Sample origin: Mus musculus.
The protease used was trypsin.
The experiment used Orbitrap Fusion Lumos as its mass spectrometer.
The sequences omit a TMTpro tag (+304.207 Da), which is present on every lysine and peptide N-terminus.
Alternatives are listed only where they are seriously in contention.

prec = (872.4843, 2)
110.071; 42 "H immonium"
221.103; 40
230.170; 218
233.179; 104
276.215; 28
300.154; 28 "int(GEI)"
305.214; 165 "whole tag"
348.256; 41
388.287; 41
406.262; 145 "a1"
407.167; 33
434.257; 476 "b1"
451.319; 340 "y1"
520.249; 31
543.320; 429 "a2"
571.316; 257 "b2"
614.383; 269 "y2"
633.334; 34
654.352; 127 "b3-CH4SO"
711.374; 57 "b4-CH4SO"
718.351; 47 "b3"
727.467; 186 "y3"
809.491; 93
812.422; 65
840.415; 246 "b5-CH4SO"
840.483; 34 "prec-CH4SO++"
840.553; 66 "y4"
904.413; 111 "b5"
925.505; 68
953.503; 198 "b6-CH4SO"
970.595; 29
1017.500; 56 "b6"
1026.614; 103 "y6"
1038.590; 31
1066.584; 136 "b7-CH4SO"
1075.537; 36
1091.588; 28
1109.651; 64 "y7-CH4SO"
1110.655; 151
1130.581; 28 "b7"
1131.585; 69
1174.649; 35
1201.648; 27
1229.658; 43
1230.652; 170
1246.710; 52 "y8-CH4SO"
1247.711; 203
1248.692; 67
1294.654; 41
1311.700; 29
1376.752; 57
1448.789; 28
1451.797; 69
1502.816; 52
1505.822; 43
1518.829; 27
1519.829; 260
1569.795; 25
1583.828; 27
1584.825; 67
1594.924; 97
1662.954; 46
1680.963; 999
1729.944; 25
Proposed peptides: {"EHM[Oxidation]GEILYK": "99%"}
Cleavages seen: 7 of 8
Source protein: V-type proton ATPase catalytic subunit A (Atp6v1a, P50516)
Protein positions: 572-580
Protein's organism: Mus musculus
Measured neutral mass: 1742.954 Da